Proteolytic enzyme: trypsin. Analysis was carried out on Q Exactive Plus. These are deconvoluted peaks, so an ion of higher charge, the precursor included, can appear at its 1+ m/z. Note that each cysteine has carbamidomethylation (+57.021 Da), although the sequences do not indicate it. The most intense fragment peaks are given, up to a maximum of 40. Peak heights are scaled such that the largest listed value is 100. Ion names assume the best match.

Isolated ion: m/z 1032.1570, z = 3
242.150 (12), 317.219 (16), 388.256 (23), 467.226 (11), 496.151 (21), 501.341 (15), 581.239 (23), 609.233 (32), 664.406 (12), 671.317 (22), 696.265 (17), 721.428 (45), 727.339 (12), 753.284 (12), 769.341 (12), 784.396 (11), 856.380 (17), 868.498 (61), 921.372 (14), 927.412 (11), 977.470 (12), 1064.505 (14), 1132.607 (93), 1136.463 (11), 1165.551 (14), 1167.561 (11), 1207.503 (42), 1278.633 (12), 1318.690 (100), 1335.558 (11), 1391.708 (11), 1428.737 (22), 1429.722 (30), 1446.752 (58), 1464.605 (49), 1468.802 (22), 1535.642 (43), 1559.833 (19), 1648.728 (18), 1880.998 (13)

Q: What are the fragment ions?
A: 317.219 -> y3 +AVK, 388.256 -> y4 +A, 501.341 -> y5 +L, 664.406 -> y6 +Y, 721.428 -> y7 +G, 868.498 -> y8 +F, 1132.607 -> y10 +TY, 1318.690 -> y11 +W, 1446.752 -> y12 +Q, 1559.833 -> y13 +I, 496.151 -> b4, 609.233 -> b5 +I, 696.265 -> b6 +S, 753.284 -> b7 +G, 921.372 -> b9 +PA, 1136.463 -> b11 +TN, 1207.503 -> b12 +A, 1335.558 -> b13 +Q, 1464.605 -> b14 +E, 1535.642 -> b15 +A, 1648.728 -> b16 +I, 1428.737 -> y12-H2O, 1429.722 -> y12-NH3, 581.239 -> a5, 242.150 -> IQ internal

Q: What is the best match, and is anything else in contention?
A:
- YGCDISGPATNAQEAIQWTYFGYLAAVK - high

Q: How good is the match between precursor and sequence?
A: Calculation gives m/z 1032.1587, hence an error of -1.6 ppm.